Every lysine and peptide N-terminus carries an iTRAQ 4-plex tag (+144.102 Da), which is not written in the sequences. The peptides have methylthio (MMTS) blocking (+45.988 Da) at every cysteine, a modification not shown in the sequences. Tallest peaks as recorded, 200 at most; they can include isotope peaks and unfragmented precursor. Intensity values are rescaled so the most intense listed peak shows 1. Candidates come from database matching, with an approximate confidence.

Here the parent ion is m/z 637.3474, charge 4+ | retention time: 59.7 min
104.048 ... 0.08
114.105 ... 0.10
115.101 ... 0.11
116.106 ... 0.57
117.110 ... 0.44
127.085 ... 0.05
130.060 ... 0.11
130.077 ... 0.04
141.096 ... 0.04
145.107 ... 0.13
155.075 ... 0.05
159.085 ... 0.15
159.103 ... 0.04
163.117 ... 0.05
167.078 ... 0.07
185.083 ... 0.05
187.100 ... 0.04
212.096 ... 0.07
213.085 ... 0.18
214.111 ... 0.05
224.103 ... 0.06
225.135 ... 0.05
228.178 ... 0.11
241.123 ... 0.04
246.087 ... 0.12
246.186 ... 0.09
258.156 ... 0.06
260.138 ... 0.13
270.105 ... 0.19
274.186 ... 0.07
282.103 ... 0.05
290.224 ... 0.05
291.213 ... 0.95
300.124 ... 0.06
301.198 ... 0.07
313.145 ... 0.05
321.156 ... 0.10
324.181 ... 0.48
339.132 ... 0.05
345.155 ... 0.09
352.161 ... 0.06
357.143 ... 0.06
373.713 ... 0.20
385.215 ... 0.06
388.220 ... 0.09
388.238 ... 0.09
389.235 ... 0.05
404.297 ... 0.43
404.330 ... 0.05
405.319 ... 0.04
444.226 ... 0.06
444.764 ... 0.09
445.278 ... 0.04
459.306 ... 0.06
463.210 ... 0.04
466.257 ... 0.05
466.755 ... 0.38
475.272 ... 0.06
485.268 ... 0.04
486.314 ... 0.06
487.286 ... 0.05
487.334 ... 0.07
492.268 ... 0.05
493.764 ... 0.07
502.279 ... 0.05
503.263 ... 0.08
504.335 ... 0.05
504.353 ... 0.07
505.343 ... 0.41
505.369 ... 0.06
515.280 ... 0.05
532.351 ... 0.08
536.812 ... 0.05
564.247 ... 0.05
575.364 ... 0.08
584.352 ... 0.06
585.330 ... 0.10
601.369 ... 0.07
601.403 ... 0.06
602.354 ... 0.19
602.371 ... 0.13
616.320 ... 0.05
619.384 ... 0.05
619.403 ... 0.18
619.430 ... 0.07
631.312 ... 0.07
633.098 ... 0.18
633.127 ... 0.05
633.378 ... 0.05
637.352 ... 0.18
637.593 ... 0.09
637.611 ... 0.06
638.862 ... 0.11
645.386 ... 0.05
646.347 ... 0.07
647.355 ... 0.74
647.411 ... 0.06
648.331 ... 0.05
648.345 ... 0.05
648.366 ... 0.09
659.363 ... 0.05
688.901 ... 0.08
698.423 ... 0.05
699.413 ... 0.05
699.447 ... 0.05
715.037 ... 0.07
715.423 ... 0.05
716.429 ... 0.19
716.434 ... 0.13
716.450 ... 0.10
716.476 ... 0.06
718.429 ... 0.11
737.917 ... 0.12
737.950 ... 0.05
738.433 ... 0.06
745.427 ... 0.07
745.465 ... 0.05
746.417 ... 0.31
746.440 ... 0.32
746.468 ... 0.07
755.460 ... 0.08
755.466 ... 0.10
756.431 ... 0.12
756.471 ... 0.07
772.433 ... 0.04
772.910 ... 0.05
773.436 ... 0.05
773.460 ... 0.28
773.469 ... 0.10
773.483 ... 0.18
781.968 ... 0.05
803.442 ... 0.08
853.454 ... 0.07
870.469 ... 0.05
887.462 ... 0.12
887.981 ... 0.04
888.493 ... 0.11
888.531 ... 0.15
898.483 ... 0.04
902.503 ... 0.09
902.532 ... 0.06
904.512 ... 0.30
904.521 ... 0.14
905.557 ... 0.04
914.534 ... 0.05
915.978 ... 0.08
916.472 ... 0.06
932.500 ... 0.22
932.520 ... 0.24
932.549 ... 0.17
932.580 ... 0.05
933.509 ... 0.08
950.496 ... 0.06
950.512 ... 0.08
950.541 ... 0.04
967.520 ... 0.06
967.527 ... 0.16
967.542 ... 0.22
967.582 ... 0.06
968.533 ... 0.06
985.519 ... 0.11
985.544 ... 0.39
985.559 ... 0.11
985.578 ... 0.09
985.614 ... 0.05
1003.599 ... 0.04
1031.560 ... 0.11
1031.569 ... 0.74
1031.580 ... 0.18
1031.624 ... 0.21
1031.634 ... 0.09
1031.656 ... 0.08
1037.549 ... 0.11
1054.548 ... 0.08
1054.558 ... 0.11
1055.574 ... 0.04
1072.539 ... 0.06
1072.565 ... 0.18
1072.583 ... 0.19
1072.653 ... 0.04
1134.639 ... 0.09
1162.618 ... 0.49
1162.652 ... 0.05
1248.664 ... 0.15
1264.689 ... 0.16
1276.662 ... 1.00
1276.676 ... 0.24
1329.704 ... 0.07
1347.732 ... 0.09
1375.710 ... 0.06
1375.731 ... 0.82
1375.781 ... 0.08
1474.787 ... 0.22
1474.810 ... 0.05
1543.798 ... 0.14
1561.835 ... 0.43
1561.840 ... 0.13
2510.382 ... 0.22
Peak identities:
291.21: y1
404.30: y2
505.34: y3
619.38: y4
716.45: y5
773.46: y6
888.49: y7
985.54: y8
1072.58: y9
950.51: y16++
260.14: b1
647.36: b3
324.18: b3++
746.42: b4
373.71: b4++
932.50: b5
466.76: b5++
1031.58: b6
1162.62: b7
1276.66: b8
1375.73: b9
1474.79: b10
1561.84: b11
887.46: b13++
915.98: b14++
274.19: y1-NH3
487.33: y3-H2O
601.37: y4-H2O
602.37: y4-NH3
301.20: y4-H2O++
698.42: y5-H2O
699.41: y5-NH3
755.46: y6-H2O
756.43: y6-NH3
870.47: y7-H2O
967.53: y8-H2O
1054.56: y9-H2O
258.16: b2-NH3++
1543.80: b11-H2O
772.91: b11-NH3++
504.34: a2
718.43: a4
904.51: a5
1248.66: a8
1347.73: a9
633.10: precursor-NH3++++
637.35: precursor++++
213.09: internal PD
357.14: internal SPDG
444.23: internal VMNV
114.11: reporter
116.11: reporter
117.11: reporter
916.47: b14++ 13C
968.53: y8-H2O 13C
Candidate peptides:
1. DKDVWVMNVVSPDGPNTLK [99%]
Formula: C105[13C]9H184N27[15N]3O33S | Calculated mass: 2545.3576 Da | Source protein: Probable methyltransferase PMT8 (At1g04430, Q940J9) | Residues: 479-497 | Organism: Arabidopsis thaliana | Measured neutral mass: 2545.360 Da | Stretches of unproven order: K2-D3

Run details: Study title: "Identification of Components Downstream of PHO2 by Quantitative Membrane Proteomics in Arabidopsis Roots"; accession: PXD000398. Biological source: Arabidopsis thaliana. Recorded for this sample: material: root; fraction: SCX fraction 48. Proteins were cut into peptides with trypsin. Acquired on TripleTOF 5600.